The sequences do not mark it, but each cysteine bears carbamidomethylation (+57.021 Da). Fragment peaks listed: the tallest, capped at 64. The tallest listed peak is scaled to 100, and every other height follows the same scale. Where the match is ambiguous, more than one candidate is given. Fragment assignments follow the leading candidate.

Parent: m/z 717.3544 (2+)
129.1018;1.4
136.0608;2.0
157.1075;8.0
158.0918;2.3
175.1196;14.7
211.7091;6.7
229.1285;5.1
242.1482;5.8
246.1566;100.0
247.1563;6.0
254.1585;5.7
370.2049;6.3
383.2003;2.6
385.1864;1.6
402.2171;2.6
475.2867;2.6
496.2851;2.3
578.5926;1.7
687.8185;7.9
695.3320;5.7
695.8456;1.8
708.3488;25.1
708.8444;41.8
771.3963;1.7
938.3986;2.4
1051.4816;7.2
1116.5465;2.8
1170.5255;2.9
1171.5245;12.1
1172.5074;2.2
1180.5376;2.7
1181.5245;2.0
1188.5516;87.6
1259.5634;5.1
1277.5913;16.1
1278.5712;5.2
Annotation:
y1 175.1196
y2 246.1566
y10 938.3986
y11 1051.4816
y12 1180.5376
y13 1277.5913
b2 254.1585
b3 383.2003
b4 496.2851
b7 771.3963
b12 1188.5516
b13 1259.5634
y1-H2O 157.1075
y1-NH3 158.0918
y2-NH3 229.1285
b12-H2O 1170.5255
b12-NH3 1171.5245
p-H2O++ 708.3488
p-NH3++ 708.8444
Hits:
- RPELSTSGGTSDAR (confident)
Molecular formula: C56H96N20O24
Intensity explained: 84%
Cleavages seen: 7 of 13
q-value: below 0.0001
Source protein: Succinyl-diaminopimelate desuccinylase (dapE, Q576T3)
Protein positions: 336-349
Residues the ladder does not order: S5-S7, G8-D12

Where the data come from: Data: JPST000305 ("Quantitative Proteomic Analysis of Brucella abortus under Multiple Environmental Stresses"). Material from Brucella abortus was analysed. Experimental condition: strain: 104-M; material: cells. Proteins were cut into peptides with trypsin. Mass spectrometer used: Q Exactive.